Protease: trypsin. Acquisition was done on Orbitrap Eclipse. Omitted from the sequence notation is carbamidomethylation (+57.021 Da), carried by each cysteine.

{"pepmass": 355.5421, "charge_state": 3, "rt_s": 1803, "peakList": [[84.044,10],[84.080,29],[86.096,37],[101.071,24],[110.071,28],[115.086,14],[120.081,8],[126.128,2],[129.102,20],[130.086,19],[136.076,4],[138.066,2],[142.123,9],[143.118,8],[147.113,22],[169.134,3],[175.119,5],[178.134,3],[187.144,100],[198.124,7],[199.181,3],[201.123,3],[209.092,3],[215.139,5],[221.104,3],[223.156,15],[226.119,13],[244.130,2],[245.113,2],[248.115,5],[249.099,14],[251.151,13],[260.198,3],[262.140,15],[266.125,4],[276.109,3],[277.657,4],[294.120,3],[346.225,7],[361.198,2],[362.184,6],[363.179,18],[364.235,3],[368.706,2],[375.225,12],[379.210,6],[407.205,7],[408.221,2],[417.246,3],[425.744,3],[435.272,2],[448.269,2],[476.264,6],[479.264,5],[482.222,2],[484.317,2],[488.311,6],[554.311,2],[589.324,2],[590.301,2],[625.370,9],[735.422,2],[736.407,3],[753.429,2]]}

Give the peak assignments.
147.113 y1 +K, 262.140 y2 +D, 375.225 y3 +L, 488.311 y4 +I, 625.370 y5 +H, 753.429 y6 +Q, 425.744 y7(2+) +P, 215.139 b2 +TL, 129.102 y1-18, 130.086 y1-17, 244.130 y2-18, 245.113 y2-17, 735.422 y6-18, 736.407 y6-17, 368.706 y6-17(2+), 187.144 a2, 198.124 int. PQ-28, 223.156 int. HI-28, 226.119 int. PQ, 251.151 int. HI, 266.125 int. QH, 363.179 int. PQH, 364.235 int. HIL, 379.210 int. QHI, 476.264 int. LPQH, 479.264 int. HILD, 84.044 immonium Q-17, 84.080 immonium K-17, 86.096 immonium L/I, 101.071 immonium Q, 110.071 immonium H

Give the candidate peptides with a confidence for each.
1. TLPQHILDK - confident, 99%

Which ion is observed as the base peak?
What appears at m/z 187.144 is a2, namely the first 2 residues (TL), charge 1+, minus CO.

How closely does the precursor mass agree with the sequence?
By calculation the m/z is 355.5415, which means an error of +1.8 ppm.

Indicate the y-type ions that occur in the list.
y1, y2, y3, y4, y5, y6 and y7.

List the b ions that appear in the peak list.
b2.